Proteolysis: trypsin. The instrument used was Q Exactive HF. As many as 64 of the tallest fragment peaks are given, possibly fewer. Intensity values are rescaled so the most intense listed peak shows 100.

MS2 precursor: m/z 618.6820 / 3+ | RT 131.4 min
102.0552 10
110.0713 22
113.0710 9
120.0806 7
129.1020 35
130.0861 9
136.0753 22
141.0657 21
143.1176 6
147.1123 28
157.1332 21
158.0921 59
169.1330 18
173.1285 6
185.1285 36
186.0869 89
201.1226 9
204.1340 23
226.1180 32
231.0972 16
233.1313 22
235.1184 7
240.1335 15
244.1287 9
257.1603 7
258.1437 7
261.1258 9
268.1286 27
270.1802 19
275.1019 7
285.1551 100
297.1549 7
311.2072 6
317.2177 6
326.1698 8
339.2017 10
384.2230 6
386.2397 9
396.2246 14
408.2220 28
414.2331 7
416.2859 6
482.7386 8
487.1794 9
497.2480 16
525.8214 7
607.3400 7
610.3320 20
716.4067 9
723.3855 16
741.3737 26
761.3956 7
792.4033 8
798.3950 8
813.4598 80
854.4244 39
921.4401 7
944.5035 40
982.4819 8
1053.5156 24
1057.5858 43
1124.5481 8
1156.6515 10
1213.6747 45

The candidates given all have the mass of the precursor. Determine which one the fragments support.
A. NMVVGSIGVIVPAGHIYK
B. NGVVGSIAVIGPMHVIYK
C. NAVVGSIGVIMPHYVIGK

Answer: C
b and y ion matches: 2 for A, 5 for B and 14 for C.

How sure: 99%
Peak annotations:
b3+	285.16
b2+	186.09
y7+	813.46
a2+	158.09
y11+	1213.67
y9+	1057.59
y8+	944.50
y1-H2O+	129.10
internal-VGS-H2O	226.12
y1+	147.11
b3-NH3+	268.13
y2+	204.13
immonium Y	136.08
immonium H	110.07
internal-PHYVI	610.33
internal-AVV	270.18
internal-PHYV	497.25
internal-GSI-H2O	240.13
y10+	1156.65
internal-SI	201.12
y6+	716.41
y1-NH3+	130.09
internal-VGS	244.13
y11++	607.34
internal-GSI	258.14
internal-PH	235.12
a3+	257.16
internal-SI-CO	173.13
y4+	416.29
b4+	384.22
y3+	317.22
Probably co-isolated: IAAQMMAIFGGK [z=2] - b2+ 185.13, y4+ 408.22, y7+ 723.39, y8+ 854.42, y9+ 982.48, y10+ 1053.52